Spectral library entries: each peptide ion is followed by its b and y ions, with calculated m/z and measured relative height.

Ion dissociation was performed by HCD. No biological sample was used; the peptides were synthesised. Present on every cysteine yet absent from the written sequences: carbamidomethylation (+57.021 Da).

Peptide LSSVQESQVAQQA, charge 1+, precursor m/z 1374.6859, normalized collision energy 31
218.114, 27 = y2;
346.172, 32 = y3;
387.224, 19 = b4;
515.282, 39 = b5;
516.278, 13 = y5;
644.325, 75 = b6;
731.357, 25 = b7;
859.416, 90 = b8;
958.484, 100 = b9;
1029.521, 40 = b10

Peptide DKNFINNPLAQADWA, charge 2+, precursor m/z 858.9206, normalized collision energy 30
244.129, 21 = b2;
276.134, 100 = y2;
358.172, 18 = b3;
391.161, 15 = y3;
423.709, 11 = b7^2+;
505.241, 31 = b4;
564.296, 18 = b10^2+;
590.257, 10 = y5;
618.325, 38 = b5;
628.325, 16 = b11^2+;
661.294, 14 = y6;
732.367, 19 = b6;
801.407, 11 = y14^2+;
846.410, 59 = b7;
871.431, 38 = y8;
1056.547, 36 = b9;
1127.584, 35 = b10;
1255.643, 26 = b11;
1326.680, 19 = b12;
1441.707, 65 = b13

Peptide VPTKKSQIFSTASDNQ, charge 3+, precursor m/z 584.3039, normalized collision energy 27
147.076, 50 = y1;
197.128, 6 = b2;
261.119, 17 = y2;
298.176, 3 = b3;
376.146, 2 = y3;
426.271, 2 = b4;
441.774, 4 = b8^2+;
463.178, 3 = y4;
515.308, 7 = b9^2+;
558.824, 8 = b10^2+;
609.348, 29 = b11^2+;
644.867, 93 = b12^2+;
688.383, 48 = b13^2+;
745.896, 100 = b14^2+;
769.457, 2 = b7;
802.918, 75 = b15^2+;
882.541, 6 = b8;
1029.609, 5 = b9

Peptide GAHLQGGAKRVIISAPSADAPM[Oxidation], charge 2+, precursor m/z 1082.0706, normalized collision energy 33
166.053, 10 = y1;
263.106, 100 = y2;
266.125, 31 = b3;
334.143, 13 = y3;
379.209, 14 = b4;
449.170, 2 = y4;
507.267, 9 = b5;
564.289, 3 = b6;
594.852, 3 = b12^2+;
621.310, 1 = b7;
651.394, 3 = b13^2+;
692.347, 3 = b8;
694.910, 2 = b14^2+;
704.292, 11 = y7;
730.428, 12 = b15^2+;
775.329, 2 = y8;
822.471, 3 = b17^2+;
857.989, 4 = b18^2+;
915.503, 36 = b19^2+;
951.021, 29 = b20^2+;
976.544, 3 = b10;
999.548, 4 = b21^2+;
1018.041, 2 = y20^2+;
1075.612, 2 = b11;
1188.696, 6 = b12;
1301.780, 9 = b13;
1388.812, 2 = b14;
1459.849, 17 = b15;
1643.934, 2 = b17;
1656.874, 2 = y17;
1714.971, 2 = b18;
1784.932, 1 = y18;
1829.998, 13 = b19;
1901.035, 7 = b20

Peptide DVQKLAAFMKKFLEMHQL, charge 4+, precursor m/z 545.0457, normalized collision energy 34
132.102, 100 = y1;
215.103, 72 = b2;
260.160, 22 = y2;
328.192, 36 = b6^2+;
343.161, 24 = b3;
397.219, 17 = y3;
508.268, 28 = y12^3+;
523.279, 25 = y8^2+;
528.260, 44 = y4;
584.340, 36 = b5;
587.326, 33 = y9^2+;
612.341, 28 = y15^3+;
640.007, 21 = b16^3+;
652.846, 45 = y10^2+;
655.377, 51 = b6;
657.302, 26 = y5;
726.381, 62 = y11^2+;
761.899, 43 = y12^2+;
797.418, 53 = y13^2+;
853.960, 46 = y14^2+;
917.455, 38 = y7;
1045.550, 25 = y8

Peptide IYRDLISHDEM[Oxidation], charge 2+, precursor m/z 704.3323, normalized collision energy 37
166.053, 36 = y1;
277.155, 5 = b2;
295.096, 4 = y2;
410.123, 6 = y3;
431.245, 2 = b7^2+;
433.256, 12 = b3;
499.775, 16 = b8^2+;
547.182, 11 = y4;
548.283, 57 = b4;
557.288, 94 = b9^2+;
621.809, 15 = b10^2+;
634.214, 12 = y5;
661.367, 49 = b5;
747.298, 2 = y6;
774.451, 75 = b6;
861.483, 100 = b7;
975.409, 1 = y8;
998.542, 15 = b8;
1113.569, 17 = b9;
1242.611, 2 = b10

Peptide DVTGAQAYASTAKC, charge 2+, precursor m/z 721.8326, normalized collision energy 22
179.048, 33 = y1;
215.103, 34 = b2;
307.143, 24 = y2;
316.150, 26 = b3;
373.172, 10 = b4;
378.181, 15 = y3;
444.209, 32 = b5;
479.228, 16 = y4;
500.232, 3 = y9^2+;
535.750, 2 = y10^2+;
564.261, 4 = y11^2+;
566.260, 32 = y5;
572.267, 15 = b6;
614.785, 100 = y12^2+;
632.812, 3 = b13^2+;
637.297, 30 = y6;
643.305, 23 = b7;
664.319, 2 = y13^2+;
800.361, 29 = y7;
806.368, 10 = b8;
871.398, 28 = y8;
877.405, 10 = b9;
964.437, 4 = b10;
999.456, 23 = y9;
1065.485, 2 = b11;
1070.494, 7 = y10;
1127.515, 19 = y11;
1136.522, 4 = b12;
1228.563, 13 = y12;
1264.617, 3 = b13

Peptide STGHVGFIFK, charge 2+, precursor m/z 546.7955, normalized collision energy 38
147.113, 100 = y1;
189.087, 7 = b2;
294.181, 96 = y2;
343.666, 2 = b7^2+;
383.167, 74 = b4;
407.265, 14 = y3;
424.245, 18 = y7^2+;
452.756, 10 = y8^2+;
482.236, 39 = b5;
503.279, 3 = y9^2+;
539.257, 34 = b6;
611.355, 54 = y5;
686.326, 84 = b7;
710.424, 33 = y6;
799.410, 20 = b8;
847.482, 6 = y7;
904.504, 11 = y8;
946.478, 2 = b9

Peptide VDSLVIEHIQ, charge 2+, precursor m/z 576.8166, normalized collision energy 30
147.076, 30 = y1;
215.103, 70 = b2;
260.160, 13 = y2;
302.135, 43 = b3;
369.711, 6 = y6^2+;
397.219, 80 = y3;
415.219, 24 = b4;
514.287, 9 = b5;
526.262, 37 = y4;
639.346, 89 = y5;
738.414, 100 = y6;
851.499, 26 = y7;
893.473, 4 = b8;
938.531, 94 = y8